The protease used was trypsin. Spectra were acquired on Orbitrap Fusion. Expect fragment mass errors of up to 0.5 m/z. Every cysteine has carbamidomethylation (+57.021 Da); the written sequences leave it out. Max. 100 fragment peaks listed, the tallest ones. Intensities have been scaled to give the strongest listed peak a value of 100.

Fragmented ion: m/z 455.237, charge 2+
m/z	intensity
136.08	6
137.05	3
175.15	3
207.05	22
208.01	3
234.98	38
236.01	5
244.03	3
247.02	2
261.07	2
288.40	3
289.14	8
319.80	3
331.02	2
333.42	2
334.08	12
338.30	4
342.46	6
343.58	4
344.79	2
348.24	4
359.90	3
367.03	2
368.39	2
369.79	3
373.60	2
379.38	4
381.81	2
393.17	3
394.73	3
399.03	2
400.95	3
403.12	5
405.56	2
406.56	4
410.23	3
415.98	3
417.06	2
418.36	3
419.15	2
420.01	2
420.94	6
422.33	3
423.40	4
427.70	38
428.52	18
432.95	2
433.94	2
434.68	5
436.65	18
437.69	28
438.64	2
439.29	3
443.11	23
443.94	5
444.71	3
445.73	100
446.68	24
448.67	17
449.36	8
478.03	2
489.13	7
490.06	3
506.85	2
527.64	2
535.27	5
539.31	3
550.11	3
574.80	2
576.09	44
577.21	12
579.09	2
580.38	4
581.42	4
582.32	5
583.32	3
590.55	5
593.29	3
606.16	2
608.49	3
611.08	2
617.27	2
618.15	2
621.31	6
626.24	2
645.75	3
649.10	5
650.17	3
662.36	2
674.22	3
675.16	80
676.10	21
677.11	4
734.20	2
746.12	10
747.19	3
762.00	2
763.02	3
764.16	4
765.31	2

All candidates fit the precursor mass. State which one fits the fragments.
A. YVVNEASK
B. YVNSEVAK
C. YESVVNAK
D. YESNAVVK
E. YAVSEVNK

E
b and y ions matched: 5 for A, 5 for B, 4 for C, 6 for D and 15 for E.

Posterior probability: 99%
Matched peaks: 207.05 -> a2 | 234.98 -> b2 | 261.07 -> y2 | 334.08 -> b3 | 420.94 -> b4 | 489.13 -> y4 | 490.06 -> y4 M+1 | 550.11 -> b5 | 576.09 -> y5 | 577.21 -> y5 M+1 | 649.10 -> b6 | 650.17 -> b6 M+1 | 675.16 -> y6 | 676.10 -> y6 M+1 | 746.12 -> y7 or b7-NH3